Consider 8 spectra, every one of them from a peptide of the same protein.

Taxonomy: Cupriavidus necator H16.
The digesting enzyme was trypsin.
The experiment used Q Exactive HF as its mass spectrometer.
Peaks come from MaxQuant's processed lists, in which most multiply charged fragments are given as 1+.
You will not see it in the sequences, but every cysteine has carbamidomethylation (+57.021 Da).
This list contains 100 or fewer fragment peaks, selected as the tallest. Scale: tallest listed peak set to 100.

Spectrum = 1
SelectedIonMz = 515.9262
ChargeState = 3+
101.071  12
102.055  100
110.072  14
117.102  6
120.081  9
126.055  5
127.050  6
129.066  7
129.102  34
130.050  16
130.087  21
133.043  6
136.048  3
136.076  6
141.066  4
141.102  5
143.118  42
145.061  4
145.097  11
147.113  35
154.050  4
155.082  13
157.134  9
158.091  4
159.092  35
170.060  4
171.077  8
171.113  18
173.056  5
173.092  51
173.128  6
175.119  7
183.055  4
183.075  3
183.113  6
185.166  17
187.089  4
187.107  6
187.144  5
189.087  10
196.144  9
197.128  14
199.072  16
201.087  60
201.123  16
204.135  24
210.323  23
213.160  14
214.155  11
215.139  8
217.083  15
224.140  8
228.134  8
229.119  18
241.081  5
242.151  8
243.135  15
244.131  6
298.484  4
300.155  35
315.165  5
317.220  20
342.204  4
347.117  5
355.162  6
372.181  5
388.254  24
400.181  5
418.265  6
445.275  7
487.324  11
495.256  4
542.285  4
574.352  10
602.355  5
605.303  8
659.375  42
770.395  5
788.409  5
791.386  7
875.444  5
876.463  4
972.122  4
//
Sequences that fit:
* AEVLEESEGDVAGIK, 0.98
Fragment assignments: {"147.113": "y1", "317.220": "y3", "388.254": "y4", "487.324": "y5", "602.355": "y6", "659.375": "y7", "788.409": "y8", "875.444": "y9", "201.087": "b2", "300.155": "b3", "542.285": "b5", "129.102": "y1-H2O", "130.087": "y1-NH3", "770.395": "y8-H2O", "183.075": "b2-H2O", "173.092": "a2", "228.134": "internal VAG", "242.151": "internal AGI", "342.204": "internal EVL", "102.055": "imm. E"}

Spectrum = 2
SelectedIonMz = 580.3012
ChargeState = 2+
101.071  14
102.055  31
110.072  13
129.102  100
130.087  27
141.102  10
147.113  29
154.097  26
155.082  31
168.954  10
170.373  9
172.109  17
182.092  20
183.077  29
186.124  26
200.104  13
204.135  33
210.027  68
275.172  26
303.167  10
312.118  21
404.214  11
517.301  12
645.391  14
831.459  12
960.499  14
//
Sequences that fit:
* QAEADKLEAGK, 0.99
Fragment assignments: {"147.113": "y1", "204.135": "y2", "275.172": "y3", "404.214": "y4", "517.301": "y5", "645.391": "y6", "831.459": "y8", "960.499": "y9", "200.104": "b2", "129.102": "y1-H2O", "130.087": "y1-NH3", "186.124": "y2-H2O", "182.092": "b2-H2O", "183.077": "b2-NH3", "312.118": "b3-NH3", "101.071": "a1", "172.109": "a2", "102.055": "imm. E"}

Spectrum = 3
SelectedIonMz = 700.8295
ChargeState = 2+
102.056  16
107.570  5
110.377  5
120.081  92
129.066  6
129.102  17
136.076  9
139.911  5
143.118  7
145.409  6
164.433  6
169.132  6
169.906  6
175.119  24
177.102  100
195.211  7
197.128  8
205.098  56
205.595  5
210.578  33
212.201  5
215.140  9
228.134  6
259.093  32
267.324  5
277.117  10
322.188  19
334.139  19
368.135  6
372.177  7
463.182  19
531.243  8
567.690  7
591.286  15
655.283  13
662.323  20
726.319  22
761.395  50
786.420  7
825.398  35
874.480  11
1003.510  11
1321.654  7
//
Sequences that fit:
* GFEEIVAGM(ox)EFR, 0.99
Fragment assignments: {"175.119": "y1", "322.188": "y2", "655.283": "y5", "726.319": "y6", "825.398": "y7", "205.098": "b2", "334.139": "b3", "463.182": "b4", "591.286": "y5-CH4SO", "662.323": "y6-CH4SO", "761.395": "y7-CH4SO", "874.480": "y8-CH4SO", "177.102": "a2", "129.066": "internal AG", "228.134": "internal VAG", "259.093": "internal EE", "277.117": "internal FE", "372.177": "internal EEI", "102.056": "imm. E", "120.081": "imm. F"}

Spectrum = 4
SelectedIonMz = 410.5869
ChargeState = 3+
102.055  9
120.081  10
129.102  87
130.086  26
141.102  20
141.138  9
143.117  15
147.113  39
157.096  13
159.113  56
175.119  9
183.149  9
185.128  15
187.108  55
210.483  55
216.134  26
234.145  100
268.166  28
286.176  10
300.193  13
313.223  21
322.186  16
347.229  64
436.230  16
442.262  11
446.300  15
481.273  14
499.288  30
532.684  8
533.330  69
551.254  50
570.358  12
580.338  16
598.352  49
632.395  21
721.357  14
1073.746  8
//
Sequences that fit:
* KAIEGVVSVLSK, 0.99
Fragment assignments: {"147.113": "y1", "234.145": "y2", "347.229": "y3", "446.300": "y4", "533.330": "y5", "632.395": "y6", "313.223": "b3", "442.262": "b4", "499.288": "b5", "598.352": "b6", "129.102": "y1-H2O", "130.086": "y1-NH3", "216.134": "y2-H2O", "481.273": "b5-H2O", "580.338": "b6-H2O", "570.358": "a6", "157.096": "internal GV", "159.113": "internal VS-CO", "185.128": "internal AI", "187.108": "internal VS", "268.166": "internal VVS-H2O", "286.176": "internal VVS", "300.193": "internal SVL", "102.055": "imm. E"}

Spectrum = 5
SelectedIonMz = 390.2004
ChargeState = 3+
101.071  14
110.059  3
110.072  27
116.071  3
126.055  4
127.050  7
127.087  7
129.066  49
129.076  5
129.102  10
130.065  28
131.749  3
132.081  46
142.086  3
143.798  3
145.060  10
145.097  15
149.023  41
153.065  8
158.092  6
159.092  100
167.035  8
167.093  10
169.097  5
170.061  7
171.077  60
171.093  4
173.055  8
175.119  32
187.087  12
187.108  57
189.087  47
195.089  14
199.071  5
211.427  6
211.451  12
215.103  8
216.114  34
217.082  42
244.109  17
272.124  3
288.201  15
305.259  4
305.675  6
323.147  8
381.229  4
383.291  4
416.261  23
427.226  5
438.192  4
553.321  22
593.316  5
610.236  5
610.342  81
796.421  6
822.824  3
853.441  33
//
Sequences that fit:
* TDVGWGHQIR, 0.99
Fragment assignments: {"175.119": "y1", "288.201": "y2", "416.261": "y3", "553.321": "y4", "610.342": "y5", "305.675": "y5^2+", "796.421": "y6", "853.441": "y7", "427.226": "y7^2+", "217.082": "b2", "158.092": "y1-NH3", "593.316": "y5-NH3", "199.071": "b2-H2O", "189.087": "a2", "167.093": "internal GH-CO", "187.108": "internal DV-CO", "195.089": "internal GH", "215.103": "internal DV", "216.114": "internal GW-CO", "244.109": "internal GW", "272.124": "internal DVG", "323.147": "internal GHQ", "438.192": "internal GWGH", "101.071": "imm. Q", "110.072": "imm. H", "159.092": "imm. W"}

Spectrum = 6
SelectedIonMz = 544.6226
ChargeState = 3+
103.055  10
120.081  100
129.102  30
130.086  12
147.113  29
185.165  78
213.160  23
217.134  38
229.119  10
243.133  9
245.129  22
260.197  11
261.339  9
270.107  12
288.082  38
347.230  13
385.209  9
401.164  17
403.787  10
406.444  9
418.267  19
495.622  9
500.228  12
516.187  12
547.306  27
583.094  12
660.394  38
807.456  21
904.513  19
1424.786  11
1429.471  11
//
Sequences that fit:
* VLDGDLDPFIEASLK, 0.99
Fragment assignments: {"147.113": "y1", "260.197": "y2", "347.230": "y3", "418.267": "y4", "547.306": "y5", "660.394": "y6", "807.456": "y7", "904.513": "y8", "213.160": "b2", "385.209": "b4", "500.228": "b5", "129.102": "y1-H2O", "130.086": "y1-NH3", "185.165": "a2", "217.134": "internal PF-CO", "229.119": "internal LD", "243.133": "internal IE", "245.129": "internal PF", "288.082": "internal DGD", "401.164": "internal LDGD", "120.081": "imm. F"}

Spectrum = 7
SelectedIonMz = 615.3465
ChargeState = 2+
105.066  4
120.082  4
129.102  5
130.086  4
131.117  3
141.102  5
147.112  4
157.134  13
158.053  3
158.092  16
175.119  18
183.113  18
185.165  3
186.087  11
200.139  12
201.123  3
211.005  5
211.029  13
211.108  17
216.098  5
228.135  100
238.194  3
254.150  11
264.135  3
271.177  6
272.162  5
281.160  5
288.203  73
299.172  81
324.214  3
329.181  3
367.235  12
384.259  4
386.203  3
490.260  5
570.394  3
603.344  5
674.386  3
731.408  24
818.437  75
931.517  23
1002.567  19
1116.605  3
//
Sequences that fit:
* LNAISGAISDLR, 0.99
Fragment assignments: {"175.119": "y1", "288.203": "y2", "490.260": "y4", "603.344": "y5", "674.386": "y6", "731.408": "y7", "818.437": "y8", "931.517": "y9", "1002.567": "y10", "1116.605": "y11", "228.135": "b2", "299.172": "b3", "158.092": "y1-NH3", "386.203": "y3-NH3", "329.181": "y6-NH3^2+", "211.108": "b2-NH3", "281.160": "b3-H2O", "200.139": "a2", "271.177": "a3", "183.113": "internal IS-H2O", "186.087": "internal NA", "201.123": "internal IS", "216.098": "internal SGA", "254.150": "internal AIS-H2O", "272.162": "internal AIS"}

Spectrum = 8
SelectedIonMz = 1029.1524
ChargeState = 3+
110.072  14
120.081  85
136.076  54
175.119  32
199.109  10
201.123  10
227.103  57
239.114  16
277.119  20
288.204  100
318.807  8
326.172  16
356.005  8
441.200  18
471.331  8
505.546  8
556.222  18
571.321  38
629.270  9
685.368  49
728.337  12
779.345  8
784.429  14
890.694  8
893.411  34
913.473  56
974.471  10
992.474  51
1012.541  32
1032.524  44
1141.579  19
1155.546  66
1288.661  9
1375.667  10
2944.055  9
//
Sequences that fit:
* HTSFSSVFVYPEVDDSFEVEVNPADLR, 0.99
Fragment assignments: {"175.119": "y1", "288.204": "y2", "571.321": "y5", "685.368": "y6", "784.429": "y7", "913.473": "y8", "1012.541": "y9", "1141.579": "y10", "1288.661": "y11", "1375.667": "y12", "239.114": "b2", "893.411": "b8", "992.474": "b9", "1155.546": "b10", "629.270": "b6-H2O", "728.337": "b7-H2O", "974.471": "b9-H2O", "199.109": "internal PE-CO", "227.103": "internal PE", "277.119": "internal FE", "326.172": "internal PEV", "441.200": "internal PEVD", "556.222": "internal PEVDD", "110.072": "imm. H", "120.081": "imm. F", "136.076": "imm. Y"}

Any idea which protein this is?
Peptide chain release factor 2 (prfB, A0AAE5ZBJ8).

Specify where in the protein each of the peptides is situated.
LNAISGAISDLR (6-17), KAIEGVVSVLSK (63-74), GFEEIVAGMEFR (107-118), AEVLEESEGDVAGIK (165-179), HTSFSSVFVYPEVDDSFEVEVNPADLR (216-242), QAEADKLEAGK (306-316), TDVGWGHQIR (317-326), VLDGDLDPFIEASLK (350-364).

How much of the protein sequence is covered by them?
A total of 114 of 367 residues (31%).